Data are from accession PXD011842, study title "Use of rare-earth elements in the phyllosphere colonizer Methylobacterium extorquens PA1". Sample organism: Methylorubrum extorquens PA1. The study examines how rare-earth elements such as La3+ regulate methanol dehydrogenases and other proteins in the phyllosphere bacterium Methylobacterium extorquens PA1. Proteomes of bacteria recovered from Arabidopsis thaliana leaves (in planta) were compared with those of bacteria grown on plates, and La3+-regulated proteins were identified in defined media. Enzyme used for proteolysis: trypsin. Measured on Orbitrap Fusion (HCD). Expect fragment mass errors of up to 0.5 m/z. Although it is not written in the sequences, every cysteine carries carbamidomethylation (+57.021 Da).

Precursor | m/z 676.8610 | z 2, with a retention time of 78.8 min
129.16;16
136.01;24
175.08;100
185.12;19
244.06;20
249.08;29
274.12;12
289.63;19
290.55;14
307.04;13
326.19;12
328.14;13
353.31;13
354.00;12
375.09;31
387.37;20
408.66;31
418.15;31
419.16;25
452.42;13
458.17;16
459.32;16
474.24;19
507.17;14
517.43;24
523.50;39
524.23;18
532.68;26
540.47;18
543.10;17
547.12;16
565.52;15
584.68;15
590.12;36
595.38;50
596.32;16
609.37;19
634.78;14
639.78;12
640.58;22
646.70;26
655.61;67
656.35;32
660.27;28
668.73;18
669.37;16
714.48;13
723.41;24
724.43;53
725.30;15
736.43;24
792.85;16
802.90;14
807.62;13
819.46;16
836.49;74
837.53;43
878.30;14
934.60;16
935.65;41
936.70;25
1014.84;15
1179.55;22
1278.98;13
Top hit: [+43.0058]-MDQVLQHALVR
Conf.: 0.80
Observed mass: 1351.707 Da
What each peak is:
* 175.08 = b1 or y1
* 274.12 = y2
* 387.37 = y3
* 418.15 = b3
* 458.17 = y4
* 540.47 = b9²⁺
* 590.12 = y10²⁺ or b10²⁺
* 595.38 = y5
* 596.32 = y5+i
* 723.41 = y6
* 819.46 = y7-NH3
* 836.49 = y7
* 837.53 = y7+i
* 878.30 = b7-NH3
* 935.65 = y8
* 936.70 = y8+i